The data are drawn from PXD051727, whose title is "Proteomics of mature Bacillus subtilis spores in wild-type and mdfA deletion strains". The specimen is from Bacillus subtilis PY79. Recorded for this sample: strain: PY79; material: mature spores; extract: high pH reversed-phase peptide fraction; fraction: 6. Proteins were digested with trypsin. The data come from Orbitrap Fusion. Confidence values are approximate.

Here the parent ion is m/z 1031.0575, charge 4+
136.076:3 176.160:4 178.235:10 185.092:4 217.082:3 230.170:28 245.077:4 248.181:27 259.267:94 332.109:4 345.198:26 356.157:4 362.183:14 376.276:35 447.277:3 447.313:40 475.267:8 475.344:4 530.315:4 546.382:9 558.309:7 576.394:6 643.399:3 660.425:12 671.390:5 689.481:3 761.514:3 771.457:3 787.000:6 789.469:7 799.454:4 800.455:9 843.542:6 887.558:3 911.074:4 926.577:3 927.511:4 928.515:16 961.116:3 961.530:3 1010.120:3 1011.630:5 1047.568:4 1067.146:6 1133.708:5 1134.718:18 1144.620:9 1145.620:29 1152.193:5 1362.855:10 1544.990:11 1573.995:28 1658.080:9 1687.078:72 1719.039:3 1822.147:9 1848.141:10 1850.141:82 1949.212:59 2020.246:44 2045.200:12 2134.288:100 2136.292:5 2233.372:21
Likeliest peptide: [TMT6plex]-Q[Ammonia-loss]LHLLTSK[TMT6plex]PILYVANVSEDEVADPSGNENVAK[TMT6plex] (0.35); or something else (0.65)
Neutral mass: 4120.201 Da
Marked peaks: [(376.28, "y1 +K[TMT6plex]"), (447.31, "y2 +A"), (546.38, "y3 +V"), (660.43, "y4 +N"), (789.47, "y5 +E"), (1047.57, "y8 +SGN"), (1144.62, "y9 +P"), (1362.86, "b8"), (787.00, "b10^2 +PI"), (843.54, "b11^2 +L"), (1010.12, "b14^2 +YVA"), (1067.15, "b15^2 +N"), (643.40, "y4-NH3"), (771.46, "y5-H2O"), (136.08, "Imm-Y"), (230.17, "whole tag")]